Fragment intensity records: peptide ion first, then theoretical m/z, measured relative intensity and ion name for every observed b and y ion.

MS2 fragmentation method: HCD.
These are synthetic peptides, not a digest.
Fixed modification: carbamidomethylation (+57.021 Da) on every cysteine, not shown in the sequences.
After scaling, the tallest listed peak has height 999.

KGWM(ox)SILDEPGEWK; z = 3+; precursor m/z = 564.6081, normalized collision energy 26
- 147.113:55 y1
- 186.124:7 b2
- 260.123:12 b4++
- 303.639:54 b5++
- 308.658:502 y5++
- 333.192:178 y2
- 360.181:66 b6++
- 416.723:17 b7++
- 474.236:35 b8++
- 487.235:46 y8++
- 519.256:198 y4
- 538.758:13 b9++
- 606.270:268 b5
- 616.309:999 y5
- 719.354:679 b6
- 745.352:154 y6
- 832.439:217 b7
- 860.378:596 y7
- 947.466:260 b8
- 973.463:320 y8
- 1076.508:143 b9

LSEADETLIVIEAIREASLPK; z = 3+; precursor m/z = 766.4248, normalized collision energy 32
- 147.113:240 y1
- 201.123:718 b2
- 244.166:999 y2
- 330.166:172 b3
- 357.250:87 y3
- 401.203:122 b4
- 444.282:60 y4
- 516.230:78 b5
- 557.317:86 y10++
- 613.859:156 y11++
- 644.361:74 y6
- 663.393:364 y12++
- 719.935:495 y13++
- 776.477:370 y14++
- 800.462:62 y7
- 827.001:661 y15++
- 891.522:486 y16++
- 949.036:800 y17++
- 984.554:979 y18++
- 1049.076:711 y19++
- 1092.592:739 y20++
- 1113.626:107 y10
- 1226.710:156 y11
- 1325.779:178 y12
- 1384.721:61 b13

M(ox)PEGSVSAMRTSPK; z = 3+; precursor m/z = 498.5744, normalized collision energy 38
- 147.113:720 y1
- 244.166:513 y2
- 245.095:127 b2
- 331.198:103 y3
- 374.138:66 b3
- 395.716:110 y7++
- 432.245:90 y4
- 439.232:309 y8++
- 488.766:252 y9++
- 532.282:134 y10++
- 560.793:251 y11++
- 582.263:393 b11++
- 588.346:109 y5
- 625.314:275 y12++
- 673.840:102 y13++
- 719.387:236 y6
- 790.424:315 y7
- 877.456:999 y8
- 976.524:140 y9
- 1063.556:75 y10
- 1120.578:212 y11
- 1249.620:109 y12

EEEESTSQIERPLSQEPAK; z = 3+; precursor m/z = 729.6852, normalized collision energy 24
- 147.113:66 y1
- 259.092:277 b2
- 315.203:143 y3
- 386.714:46 y7++
- 388.135:52 b3
- 435.240:450 y8++
- 444.245:45 y4
- 513.291:96 y9++
- 577.812:159 y10++
- 634.354:158 y11++
- 659.336:168 y6
- 659.792:70 b11++
- 741.899:438 y13++
- 792.423:380 y14++
- 835.939:856 y15++
- 869.473:999 y8
- 900.460:328 y16++
- 964.982:354 y17++
- 1318.576:124 b11

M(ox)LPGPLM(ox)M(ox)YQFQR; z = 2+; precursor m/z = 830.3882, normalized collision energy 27
- 261.127:42 b2
- 303.178:12 y2
- 358.180:18 b3
- 415.201:14 b4
- 450.246:11 y3
- 512.254:9 b5
- 578.305:9 y4
- 623.291:64 y9++
- 651.802:31 y10++
- 700.328:999 y11++
- 741.368:11 y5
- 756.871:18 y12++
- 888.403:16 y6
- 1035.439:20 y7
- 1245.575:22 y9
- 1302.597:24 y10
- 1399.650:124 y11

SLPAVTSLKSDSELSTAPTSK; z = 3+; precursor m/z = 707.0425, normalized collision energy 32
- 147.113:211 y1
- 201.123:739 b2
- 234.145:83 y2
- 369.213:162 b4
- 432.245:650 y4
- 503.282:215 y5
- 569.329:62 b6
- 604.330:279 y6
- 658.341:97 b13++
- 675.841:97 y13++
- 691.362:680 y7
- 732.383:92 y14++
- 775.899:183 y15++
- 804.446:266 y8
- 826.423:523 y16++
- 875.957:647 y17++
- 911.476:374 y18++
- 933.489:71 y9
- 943.491:87 b19++
- 960.002:999 y19++
- 1020.521:129 y10
- 1222.580:186 y12

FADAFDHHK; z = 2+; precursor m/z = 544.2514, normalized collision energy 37
- 147.113:299 y1
- 219.113:859 b2
- 284.172:999 y2
- 334.140:961 b3
- 342.167:111 y5++
- 377.685:153 y6++
- 405.177:94 b4
- 421.231:916 y3
- 435.199:118 y7++
- 470.717:82 y8++
- 471.199:170 b8++
- 536.258:322 y4
- 683.326:398 y5
- 754.363:562 y6
- 804.331:68 b7
- 869.390:875 y7
- 940.427:363 y8

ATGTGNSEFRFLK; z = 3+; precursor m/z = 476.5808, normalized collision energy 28
- 147.113:118 y1
- 173.092:208 b2
- 260.197:20 y2
- 355.721:27 y5++
- 407.265:11 y3
- 463.758:19 y7++
- 520.780:34 y8++
- 549.291:184 y9++
- 599.814:176 y10++
- 628.325:999 y11++
- 678.849:203 y12++
- 710.435:31 y5
- 839.477:19 y6
- 926.509:24 y7
- 1097.574:20 y9